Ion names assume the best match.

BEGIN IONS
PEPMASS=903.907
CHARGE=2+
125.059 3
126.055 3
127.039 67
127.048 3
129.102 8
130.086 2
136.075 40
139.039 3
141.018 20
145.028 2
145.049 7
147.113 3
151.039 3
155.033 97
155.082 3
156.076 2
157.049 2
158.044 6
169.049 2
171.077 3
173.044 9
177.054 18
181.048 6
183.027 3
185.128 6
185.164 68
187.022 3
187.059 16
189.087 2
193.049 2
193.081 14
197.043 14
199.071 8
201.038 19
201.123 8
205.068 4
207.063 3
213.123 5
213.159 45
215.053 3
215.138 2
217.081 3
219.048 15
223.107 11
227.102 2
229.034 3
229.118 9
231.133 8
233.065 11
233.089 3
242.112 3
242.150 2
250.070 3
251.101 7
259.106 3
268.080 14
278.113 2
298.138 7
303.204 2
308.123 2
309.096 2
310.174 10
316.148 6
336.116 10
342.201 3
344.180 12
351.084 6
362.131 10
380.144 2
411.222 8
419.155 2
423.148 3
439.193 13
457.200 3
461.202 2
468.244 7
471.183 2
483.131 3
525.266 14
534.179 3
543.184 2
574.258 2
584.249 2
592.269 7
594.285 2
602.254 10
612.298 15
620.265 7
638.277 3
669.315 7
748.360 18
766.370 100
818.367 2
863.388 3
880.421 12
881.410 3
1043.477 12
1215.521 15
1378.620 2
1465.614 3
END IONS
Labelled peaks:
147.113  y1
310.174  y2
411.222  y3
468.244  y4
525.266  y5
612.298  y6
669.315  y7
766.370  y8
880.421  y9
1043.477  y10
1215.521  y12
1465.614  y14
213.159  b2
342.201  b3
129.102  y1-H2O
130.086  y1-NH3
594.285  y6-H2O
748.360  y8-H2O
863.388  y9-NH3
185.164  a2
242.112  int PGS
298.138  int VES-H2O
308.123  int SYG
316.148  int VES
336.116  int YGD
362.131  int ESY-H2O
380.144  int ESY
423.148  int SYGD
457.200  int PGSGGT
136.075  Y immonium
Proposed peptide: IVESYGDYNPGSGGTYK (secure)
Modified residues: none
Molecular formula: C80H115N19O29
Calculated monoisotopic mass: 1805.8108 Da
Matched intensity: 44%
Precursor neutral mass: 1805.799 Da
Termini: one end was not made by the enzyme
Residues whose order the peaks leave open: I1-V2, S4-Y5, G6-D7

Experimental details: Source organism: Aspergillus niger. The peptides result from digestion with trypsin. Instrument used: Q Exactive.